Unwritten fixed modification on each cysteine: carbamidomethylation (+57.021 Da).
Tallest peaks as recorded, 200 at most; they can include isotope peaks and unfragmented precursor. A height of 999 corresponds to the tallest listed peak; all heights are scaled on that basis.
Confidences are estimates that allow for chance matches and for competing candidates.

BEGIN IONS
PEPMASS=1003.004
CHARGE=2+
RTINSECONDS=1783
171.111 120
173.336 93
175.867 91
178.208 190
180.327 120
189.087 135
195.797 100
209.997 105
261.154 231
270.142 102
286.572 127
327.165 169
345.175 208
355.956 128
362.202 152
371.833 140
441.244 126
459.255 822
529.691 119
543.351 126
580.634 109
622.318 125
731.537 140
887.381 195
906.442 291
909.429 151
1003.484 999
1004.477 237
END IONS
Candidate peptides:
#1 STVGLQNGQTIHFYPTNK: 90%
PTMs: none | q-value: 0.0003 | Protein match: DUF2723 domain-containing protein (Fjoh_1626, A5FJG8) | Residues: 801-818
Marked peaks: y2 +NK = 261.15, y3 +T = 362.20, y4 +P = 459.26, y5 +Y = 622.32, y7 +HF = 906.44, b2 +ST = 189.09, b4 +VG = 345.18, y4-H2O = 441.24, b3-H2O = 270.14, b4-H2O = 327.17, int. GL = 171.11

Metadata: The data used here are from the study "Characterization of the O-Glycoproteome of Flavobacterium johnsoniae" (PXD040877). The sample analysed here came from Flavobacterium johnsoniae UW101. Sample details: strain: UW101; material: soluble fraction; extract: SDS-PAGE gel bands, trypsin digest. Proteolytic enzyme: trypsin. The data come from Orbitrap Fusion Lumos.